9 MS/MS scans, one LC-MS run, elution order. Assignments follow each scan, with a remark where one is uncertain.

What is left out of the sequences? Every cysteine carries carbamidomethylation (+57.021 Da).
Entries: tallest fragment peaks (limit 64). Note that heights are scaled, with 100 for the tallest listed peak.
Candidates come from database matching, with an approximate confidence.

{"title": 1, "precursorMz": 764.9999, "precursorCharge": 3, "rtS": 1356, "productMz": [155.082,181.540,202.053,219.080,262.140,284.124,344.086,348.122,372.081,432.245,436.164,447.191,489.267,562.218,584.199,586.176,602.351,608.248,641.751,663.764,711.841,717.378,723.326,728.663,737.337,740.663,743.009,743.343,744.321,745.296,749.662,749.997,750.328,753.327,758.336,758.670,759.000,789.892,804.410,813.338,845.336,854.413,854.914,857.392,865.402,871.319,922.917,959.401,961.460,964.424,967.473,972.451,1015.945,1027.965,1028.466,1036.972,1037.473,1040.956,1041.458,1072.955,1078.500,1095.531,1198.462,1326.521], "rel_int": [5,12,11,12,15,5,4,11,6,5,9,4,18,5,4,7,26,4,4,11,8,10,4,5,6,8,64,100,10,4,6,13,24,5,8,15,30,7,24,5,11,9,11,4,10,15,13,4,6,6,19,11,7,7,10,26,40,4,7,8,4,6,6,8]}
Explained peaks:
- 262.140: y2
- 432.245: y4
- 489.267: y5
- 602.351: y6
- 717.378: y7
- 804.410: y8
- 967.473: y9
- 1095.531: y10
- 711.841: y13++
- 789.892: y14++
- 854.413: y15++
- 961.460: y17++
- 219.080: b2
- 372.081: b3
- 586.176: b5
- 871.319: b7
- 436.164: b7++
- 1198.462: b10
- 1326.521: b11
- 663.764: b11++
- 745.296: b12++
- 1078.500: y10-NH3
- 155.082: b2-CH4SO
- 344.086: a3
- 759.000: precursor-H2O+++
- 854.914: y15++ iso1
Match: AM(+15.99)EVDERPTEQYSDIGGLDK, carrying an aluminium ion in place of three protons (+23.958 Da) at an undetermined site, 90%

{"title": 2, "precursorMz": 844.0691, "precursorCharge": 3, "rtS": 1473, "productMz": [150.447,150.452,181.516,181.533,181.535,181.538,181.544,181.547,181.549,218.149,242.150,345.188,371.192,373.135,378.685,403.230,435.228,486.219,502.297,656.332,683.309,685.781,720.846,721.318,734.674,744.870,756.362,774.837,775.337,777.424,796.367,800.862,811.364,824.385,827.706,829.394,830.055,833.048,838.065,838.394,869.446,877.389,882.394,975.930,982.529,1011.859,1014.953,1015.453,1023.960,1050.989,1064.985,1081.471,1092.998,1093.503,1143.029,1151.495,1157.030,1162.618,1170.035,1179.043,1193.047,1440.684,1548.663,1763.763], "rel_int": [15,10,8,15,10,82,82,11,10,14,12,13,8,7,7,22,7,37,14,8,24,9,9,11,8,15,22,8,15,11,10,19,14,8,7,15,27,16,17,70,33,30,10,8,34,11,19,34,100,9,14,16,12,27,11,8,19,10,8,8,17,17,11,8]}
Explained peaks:
- 218.149: y2
- 403.230: y4
- 502.297: y5
- 777.424: y7
- 1548.663: y13
- 774.837: y13++
- 1093.503: y19++
- 345.188: b3
- 756.362: b7
- 378.685: b7++
- 869.446: b8
- 435.228: b8++
- 982.529: b9
- 877.389: b15++
- 1014.953: b17++
- 1092.998: b19++
- 1157.030: b20++
- 811.364: b14-NH3++
- 838.065: precursor-H2O+++
- 838.394: precursor-NH3+++
- 1015.453: b17++ iso1
Match: TSRPENAIIYNNNEDFQVGQAK with a sodium ion in place of a proton (+21.982 Da); the site is not settled, 40%

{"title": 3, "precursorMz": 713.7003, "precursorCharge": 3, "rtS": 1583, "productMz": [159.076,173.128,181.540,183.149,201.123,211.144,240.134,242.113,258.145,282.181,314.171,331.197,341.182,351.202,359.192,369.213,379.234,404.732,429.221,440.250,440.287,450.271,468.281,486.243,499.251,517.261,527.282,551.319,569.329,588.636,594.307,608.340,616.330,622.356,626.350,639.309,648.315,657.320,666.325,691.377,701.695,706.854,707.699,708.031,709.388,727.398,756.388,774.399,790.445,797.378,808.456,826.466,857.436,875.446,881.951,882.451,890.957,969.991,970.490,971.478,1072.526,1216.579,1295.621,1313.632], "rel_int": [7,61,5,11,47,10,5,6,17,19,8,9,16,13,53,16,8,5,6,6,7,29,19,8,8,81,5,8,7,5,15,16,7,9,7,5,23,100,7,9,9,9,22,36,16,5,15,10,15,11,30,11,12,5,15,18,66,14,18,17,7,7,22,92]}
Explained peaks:
- 517.261: y5
- 616.330: y6
- 774.399: y8
- 857.436: y9
- 429.221: y9++
- 971.478: y10
- 486.243: y10++
- 1072.526: y11
- 1216.579: y13
- 1313.632: y14
- 657.320: y14++
- 706.854: y15++
- 890.957: y19++
- 969.991: y21++
- 201.123: b2
- 258.145: b3
- 359.192: b4
- 569.329: b6
- 727.398: b8
- 826.466: b9
- 499.251: y5-H2O
- 756.388: y8-H2O
- 1295.621: y14-H2O
- 648.315: y14-H2O++
- 881.951: y19-H2O++
- 882.451: y19-NH3++
- 240.134: b3-H2O
- 341.182: b4-H2O
- 551.319: b6-H2O
- 622.356: b7-H2O
- 709.388: b8-H2O
- 808.456: b9-H2O
- 173.128: a2
- 331.197: a4
- 707.699: precursor-H2O+++
- 708.031: precursor-NH3+++
- 159.076: internal GT
- 183.149: internal PI-CO
- 211.144: internal PI
- 242.113: internal PGS
- 282.181: internal PIA
- 369.213: internal GTPI
- 468.281: internal PIASV
- 970.490: y21++ iso1
Match: TVGTPIASVPGSTNT(-18.01)GTVPGSEK, 50%; alternatively TVGTPIASVPGSTNTGT(-18.01)VPGSEK, 25%; alternatively TVGTPIASVPGST(-18.01)NTGTVPGSEK, 5%
Positional isomers that this scan does not fully resolve.

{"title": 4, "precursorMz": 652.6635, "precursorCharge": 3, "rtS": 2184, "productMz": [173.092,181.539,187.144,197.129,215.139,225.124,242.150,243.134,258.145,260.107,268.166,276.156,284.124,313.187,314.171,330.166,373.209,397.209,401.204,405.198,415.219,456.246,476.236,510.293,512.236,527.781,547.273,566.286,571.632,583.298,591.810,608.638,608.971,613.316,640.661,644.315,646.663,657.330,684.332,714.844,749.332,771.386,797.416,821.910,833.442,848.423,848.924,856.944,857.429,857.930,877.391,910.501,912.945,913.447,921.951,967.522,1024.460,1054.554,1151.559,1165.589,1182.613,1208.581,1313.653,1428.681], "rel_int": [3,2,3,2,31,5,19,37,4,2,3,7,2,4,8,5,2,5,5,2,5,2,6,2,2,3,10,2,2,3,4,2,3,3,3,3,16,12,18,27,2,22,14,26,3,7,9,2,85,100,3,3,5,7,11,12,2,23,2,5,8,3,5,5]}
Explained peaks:
- 276.156: y2
- 405.198: y3
- 476.236: y4
- 547.273: y5
- 684.332: y6
- 797.416: y7
- 910.501: y8
- 967.522: y9
- 1054.554: y10
- 527.781: y10++
- 1182.613: y11
- 591.810: y11++
- 1313.653: y12
- 657.330: y12++
- 1428.681: y13
- 714.844: y13++
- 771.386: y14++
- 821.910: y15++
- 857.429: y16++
- 921.951: y17++
- 243.134: b2
- 314.171: b3
- 415.219: b4
- 258.145: y2-H2O
- 1165.589: y11-NH3
- 583.298: y11-NH3++
- 848.423: y16-H2O++
- 912.945: y17-H2O++
- 225.124: b2-H2O
- 397.209: b4-H2O
- 510.293: b5-H2O
- 215.139: a2
- 646.663: precursor-H2O+++
- 173.092: internal AT
- 260.107: internal MQ
- 330.166: internal TLD
- 401.204: internal ATLD
- 848.924: y16-H2O++ iso1
- 857.930: y16++ iso1
- 913.447: y17-H2O++ iso1
Match: LQ(+0.98)ATLDMQSGIIHAAEEK, 98%

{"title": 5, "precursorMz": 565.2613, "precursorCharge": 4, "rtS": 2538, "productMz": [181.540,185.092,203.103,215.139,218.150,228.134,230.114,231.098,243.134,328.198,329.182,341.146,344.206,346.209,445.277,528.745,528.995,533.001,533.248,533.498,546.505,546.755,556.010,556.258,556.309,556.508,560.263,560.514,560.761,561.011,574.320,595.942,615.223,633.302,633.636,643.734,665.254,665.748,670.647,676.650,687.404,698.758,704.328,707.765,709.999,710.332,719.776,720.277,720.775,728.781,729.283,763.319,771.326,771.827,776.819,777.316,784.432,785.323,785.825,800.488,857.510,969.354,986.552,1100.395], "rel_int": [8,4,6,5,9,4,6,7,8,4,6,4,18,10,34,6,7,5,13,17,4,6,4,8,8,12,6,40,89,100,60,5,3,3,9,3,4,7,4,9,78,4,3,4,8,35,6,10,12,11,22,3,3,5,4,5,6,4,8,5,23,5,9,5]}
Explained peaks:
- 218.150: y2
- 346.209: y3
- 445.277: y4
- 574.320: y5
- 687.404: y6
- 344.206: y6++
- 800.488: y7
- 857.510: y8
- 986.552: y9
- 533.248: y18++++
- 230.114: b3
- 328.198: y3-H2O
- 329.182: y3-NH3
- 556.309: y5-H2O
- 341.146: b4-H2O
- 720.775: b13-H2O++
- 777.316: b14-H2O++
- 560.761: precursor-H2O++++
- 561.011: precursor-NH3++++
- 203.103: internal TE-CO
- 215.139: internal LT
- 228.134: internal VQ
- 231.098: internal TE
- 243.134: internal EL
- 533.498: y18++++ iso1
Match: GATELTHEDYMEGILEVQAK + an aluminium ion in place of three protons (+23.958 Da) (site open), 90%

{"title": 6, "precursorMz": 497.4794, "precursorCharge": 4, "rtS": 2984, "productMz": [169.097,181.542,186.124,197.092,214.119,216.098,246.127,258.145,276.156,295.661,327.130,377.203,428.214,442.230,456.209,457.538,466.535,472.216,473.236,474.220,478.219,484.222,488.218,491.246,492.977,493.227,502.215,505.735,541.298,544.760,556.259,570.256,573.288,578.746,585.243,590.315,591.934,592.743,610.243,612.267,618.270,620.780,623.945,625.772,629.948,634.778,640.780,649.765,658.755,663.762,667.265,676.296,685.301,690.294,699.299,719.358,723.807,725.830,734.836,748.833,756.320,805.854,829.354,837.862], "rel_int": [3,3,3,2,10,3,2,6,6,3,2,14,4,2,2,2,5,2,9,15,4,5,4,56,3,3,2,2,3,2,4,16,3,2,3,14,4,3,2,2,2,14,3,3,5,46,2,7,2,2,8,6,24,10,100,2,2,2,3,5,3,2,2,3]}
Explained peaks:
- 276.156: y2
- 377.203: y3
- 491.246: y4
- 246.127: y4++
- 590.315: y5
- 295.661: y5++
- 719.358: y6
- 610.243: y10++
- 667.265: y11++
- 723.807: y12++
- 837.862: y14++
- 214.119: b2
- 428.214: b4
- 541.298: b5
- 258.145: y2-H2O
- 473.236: y4-H2O
- 474.220: y4-NH3
- 573.288: y5-NH3
- 658.755: y11-NH3++
- 829.354: y14-NH3++
- 197.092: b2-NH3
- 186.124: a2
- 492.977: precursor-H2O++++
- 493.227: precursor-NH3++++
- 442.230: internal NVDI
Match: VNVDIINFGEEEVNTEK + a calcium ion in place of two protons (+37.947 Da) (site open), 90%

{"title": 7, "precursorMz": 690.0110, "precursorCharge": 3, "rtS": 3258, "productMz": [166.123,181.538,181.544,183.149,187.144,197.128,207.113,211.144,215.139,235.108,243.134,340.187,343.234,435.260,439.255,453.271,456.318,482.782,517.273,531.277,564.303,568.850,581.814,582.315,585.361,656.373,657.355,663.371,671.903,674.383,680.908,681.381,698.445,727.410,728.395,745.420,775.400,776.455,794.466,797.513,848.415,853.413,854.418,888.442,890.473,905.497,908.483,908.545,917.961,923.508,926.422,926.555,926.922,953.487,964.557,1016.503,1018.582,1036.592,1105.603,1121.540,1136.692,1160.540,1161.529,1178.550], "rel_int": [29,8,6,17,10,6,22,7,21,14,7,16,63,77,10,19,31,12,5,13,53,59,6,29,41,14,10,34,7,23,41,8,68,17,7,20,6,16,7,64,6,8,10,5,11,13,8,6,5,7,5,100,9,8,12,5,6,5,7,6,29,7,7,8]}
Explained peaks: no assignments
Match: unknown

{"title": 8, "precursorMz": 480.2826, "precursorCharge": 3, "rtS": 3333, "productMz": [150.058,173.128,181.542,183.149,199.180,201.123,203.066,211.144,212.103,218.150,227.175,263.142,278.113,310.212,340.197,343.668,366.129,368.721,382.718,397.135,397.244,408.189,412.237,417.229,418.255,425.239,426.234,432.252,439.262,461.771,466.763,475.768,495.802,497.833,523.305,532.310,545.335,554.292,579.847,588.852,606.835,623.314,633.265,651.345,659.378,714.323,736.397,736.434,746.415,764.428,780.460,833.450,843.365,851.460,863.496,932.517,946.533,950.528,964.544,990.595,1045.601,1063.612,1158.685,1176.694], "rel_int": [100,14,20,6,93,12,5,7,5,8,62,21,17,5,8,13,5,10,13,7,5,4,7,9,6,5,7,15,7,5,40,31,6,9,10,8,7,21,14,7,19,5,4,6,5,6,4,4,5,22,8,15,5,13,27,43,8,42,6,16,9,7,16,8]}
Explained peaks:
- 150.058: y1
- 263.142: y2
- 659.378: y6
- 606.835: y11++
- 227.175: b2
- 780.460: b7
- 439.262: b8++
- 990.595: b9
- 495.802: b9++
- 545.335: b10++
- 1176.694: b11
- 588.852: b11++
- 1158.685: b11-H2O
- 579.847: b11-H2O++
- 199.180: a2
- 173.128: internal SL-CO
- 183.149: internal LP-CO
- 201.123: internal SL
- 211.144: internal LP
- 212.103: internal PN
- 310.212: internal PLV
- 340.197: internal PNK
- 397.244: internal PLVS
- 425.239: internal VDPL
- 554.292: internal PNKVD
- 651.345: internal PNKVDP
Match: ILPNKVDPLVSLM, 99%

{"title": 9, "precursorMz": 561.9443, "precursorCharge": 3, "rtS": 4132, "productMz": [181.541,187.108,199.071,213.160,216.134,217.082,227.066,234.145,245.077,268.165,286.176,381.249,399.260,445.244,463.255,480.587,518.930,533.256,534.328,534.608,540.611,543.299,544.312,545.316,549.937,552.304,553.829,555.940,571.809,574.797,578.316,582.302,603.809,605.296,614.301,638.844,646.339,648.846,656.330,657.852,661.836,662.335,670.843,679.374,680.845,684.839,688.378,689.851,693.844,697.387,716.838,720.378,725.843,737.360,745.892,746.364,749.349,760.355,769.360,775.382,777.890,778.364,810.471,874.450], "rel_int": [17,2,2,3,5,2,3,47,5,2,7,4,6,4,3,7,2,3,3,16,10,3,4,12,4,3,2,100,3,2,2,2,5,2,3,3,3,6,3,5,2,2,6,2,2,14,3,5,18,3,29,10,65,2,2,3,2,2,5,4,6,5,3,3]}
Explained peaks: no assignments
Match: unknown

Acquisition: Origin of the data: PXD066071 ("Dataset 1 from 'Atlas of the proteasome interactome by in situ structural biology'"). Source species: Homo sapiens. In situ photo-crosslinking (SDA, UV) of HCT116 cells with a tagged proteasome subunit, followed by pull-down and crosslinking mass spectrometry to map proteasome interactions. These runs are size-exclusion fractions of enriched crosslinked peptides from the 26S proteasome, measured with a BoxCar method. Experimental condition: treatment: in situ SDA crosslinking with UV; fraction: SEC fraction 7. Enzyme: trypsin. The mass spectrometer was Orbitrap Eclipse.